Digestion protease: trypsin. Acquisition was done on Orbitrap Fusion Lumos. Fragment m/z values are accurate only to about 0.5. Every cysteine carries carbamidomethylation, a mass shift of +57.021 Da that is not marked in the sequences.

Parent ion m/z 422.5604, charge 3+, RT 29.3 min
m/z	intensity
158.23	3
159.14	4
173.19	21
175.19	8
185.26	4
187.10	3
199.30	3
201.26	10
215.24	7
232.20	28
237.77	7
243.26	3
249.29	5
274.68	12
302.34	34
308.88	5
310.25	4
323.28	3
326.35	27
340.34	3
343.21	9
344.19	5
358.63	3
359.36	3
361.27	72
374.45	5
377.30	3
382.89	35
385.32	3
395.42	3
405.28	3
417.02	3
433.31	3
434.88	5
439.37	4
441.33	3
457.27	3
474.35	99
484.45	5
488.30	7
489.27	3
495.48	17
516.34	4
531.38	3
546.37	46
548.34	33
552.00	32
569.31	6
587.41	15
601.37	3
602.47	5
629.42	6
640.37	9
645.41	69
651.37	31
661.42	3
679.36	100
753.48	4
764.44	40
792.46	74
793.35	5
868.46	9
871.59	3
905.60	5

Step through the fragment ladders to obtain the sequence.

Since the precursor at m/z 422.5604 has charge 3+, its neutral mass is 1264.659 Da.

y series read C-terminus first; origin at water plus a proton (19.018):
y1 175.19: +156.17 = R
y2 232.20: +57.01 = G
y3 361.27: +129.07 = E
y4 474.35: +113.08 = L/I
y5 587.41: +113.06 = L/I
How far from the last y ion to MH+? 678.26 = residues left unassigned

b ladder, read from the N-terminal end, beginning with a proton (1.007):
b(n) 433.31: +432.30 = residues left unassigned
b(n) 548.34: +115.03 = D
b(n) 679.36: +131.02 = M
b(n) 792.46: +113.10 = L/I
b(n) 905.60: +113.14 = L/I
Last b ion to MH+ minus water: 342.06 = perhaps R + W (order unknown)

These singly charged ions give only part of the sequence: (432.30 Da)DMLLEGR. Read L as L or I.

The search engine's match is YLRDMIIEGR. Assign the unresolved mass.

YLR weighs 432.249, for the gap of 432.30.
The peptide's calculated mass is 1264.660 Da.

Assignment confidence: confident
Ions assigned: 175.19 = y1+; 232.20 = y2+; 249.29 = a2+; 274.68 = b4++; 340.34 = b5++; 343.21 = y3-H2O+; 361.27 = y3+; 405.28 = a3+; 433.31 = b3+; 457.27 = y4-NH3+; 474.35 = y4+; 495.48 = y8++; 546.37 = b9++; 548.34 = b4+; 552.00 = y9++; 587.41 = y5+; 679.36 = b5+; 792.46 = b6+; 793.35 = b6+ isotope; 905.60 = b7+